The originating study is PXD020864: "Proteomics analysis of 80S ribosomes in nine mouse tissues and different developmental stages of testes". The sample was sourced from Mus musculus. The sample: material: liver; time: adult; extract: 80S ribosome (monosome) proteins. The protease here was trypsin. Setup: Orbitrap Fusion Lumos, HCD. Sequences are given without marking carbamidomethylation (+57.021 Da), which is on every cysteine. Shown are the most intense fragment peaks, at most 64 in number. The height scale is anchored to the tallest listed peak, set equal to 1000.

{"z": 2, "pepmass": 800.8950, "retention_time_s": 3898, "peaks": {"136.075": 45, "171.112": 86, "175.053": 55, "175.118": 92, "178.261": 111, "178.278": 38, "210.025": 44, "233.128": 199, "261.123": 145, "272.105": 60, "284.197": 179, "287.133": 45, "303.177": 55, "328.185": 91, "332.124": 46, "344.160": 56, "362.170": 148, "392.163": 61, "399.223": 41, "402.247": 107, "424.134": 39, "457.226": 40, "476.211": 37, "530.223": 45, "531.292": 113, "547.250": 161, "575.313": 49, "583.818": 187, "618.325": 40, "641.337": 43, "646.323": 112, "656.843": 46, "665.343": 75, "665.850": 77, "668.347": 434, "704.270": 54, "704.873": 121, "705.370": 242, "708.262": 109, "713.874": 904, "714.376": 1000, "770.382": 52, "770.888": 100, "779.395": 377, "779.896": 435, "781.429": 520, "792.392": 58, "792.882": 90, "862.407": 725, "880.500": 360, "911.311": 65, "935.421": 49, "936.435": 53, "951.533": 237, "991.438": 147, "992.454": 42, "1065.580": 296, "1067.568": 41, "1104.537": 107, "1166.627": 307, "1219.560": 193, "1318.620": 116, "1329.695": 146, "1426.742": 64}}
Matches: {"(carb)-MPYTNAVIHEVQR": "80%"}
Peaks accounted for: 136.075 imm. Y, 171.112 int(AV), 175.053 b1, 175.118 y1, 233.128 int(PY-CO), 261.123 int(PY), 272.105 b2, 284.197 int(AVI), 287.133 int(TNA), 303.177 y2, 344.160 int(PYT-H2O), 362.170 int(PYT), 402.247 y3, 476.211 int(PYTN), 531.292 y4, 547.250 int(PYTNA), 575.313 y10-NH3++, 583.818 y10++, 646.323 int(PYTNAV), 656.843 y11-NH3++, 665.343 y11++, 665.850 y11++ 13C, 668.347 y5, 704.270 b6-NH3, 704.873 y12-H2O++, 705.370 y12-NH3++, 713.874 y12++, 714.376 y12++ 13C, 781.429 y6, 792.392 precursor-NH3++, 880.500 y7, 951.533 y8, 1065.580 y9, 1166.627 y10, 1329.695 y11, 1426.742 y12